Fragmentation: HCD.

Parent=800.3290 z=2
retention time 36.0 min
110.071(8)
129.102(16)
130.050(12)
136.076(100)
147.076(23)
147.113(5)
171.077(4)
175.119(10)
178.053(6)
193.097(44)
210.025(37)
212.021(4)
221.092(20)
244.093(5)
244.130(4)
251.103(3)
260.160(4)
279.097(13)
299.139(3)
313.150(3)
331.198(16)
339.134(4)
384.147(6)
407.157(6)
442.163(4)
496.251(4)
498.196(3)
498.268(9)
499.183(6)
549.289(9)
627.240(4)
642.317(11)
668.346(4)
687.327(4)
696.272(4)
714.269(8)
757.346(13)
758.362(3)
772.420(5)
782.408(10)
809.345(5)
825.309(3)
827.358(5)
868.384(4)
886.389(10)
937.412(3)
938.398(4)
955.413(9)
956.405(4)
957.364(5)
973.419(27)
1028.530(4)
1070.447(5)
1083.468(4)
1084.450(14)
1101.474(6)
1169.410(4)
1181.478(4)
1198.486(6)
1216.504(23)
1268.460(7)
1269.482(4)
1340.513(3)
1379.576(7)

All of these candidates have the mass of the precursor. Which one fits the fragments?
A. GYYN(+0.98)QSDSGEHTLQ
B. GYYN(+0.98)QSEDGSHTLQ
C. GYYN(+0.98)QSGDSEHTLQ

Answer: B
The counts of b and y ions that match are 13 for A, 15 for B and 13 for C.

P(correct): 0.99
Ions assigned: 110.071 [immonium H] | 130.050 [y1-NH3+] | 136.076 [immonium Y] | 147.076 [y1+] | 193.097 [a2+] | 221.092 [b2+] | 244.093 [N(+0.98)Q internal] | 251.103 [YN(+0.98)-CO internal] | 260.160 [y2+] | 279.097 [YN(+0.98) internal] | 407.157 [YN(+0.98)Q internal] | 442.163 [YYN(+0.98) internal] | 498.268 [y4+] | 499.183 [b4+] | 627.240 [b5+] | 642.317 [y6+] | 714.269 [b6+] | 757.346 [y7+] | 825.309 [b7-H2O+] | 868.384 [y8-H2O+] | 886.389 [y8+] | 955.413 [y9-H2O+] | 956.405 [y9-NH3+] | 973.419 [y9+] | 1083.468 [y10-H2O+] | 1084.450 [y10-NH3+] | 1101.474 [y10+] | 1198.486 [y11-H2O+] | 1216.504 [y11+] | 1340.513 [b12+] | 1379.576 [y12+]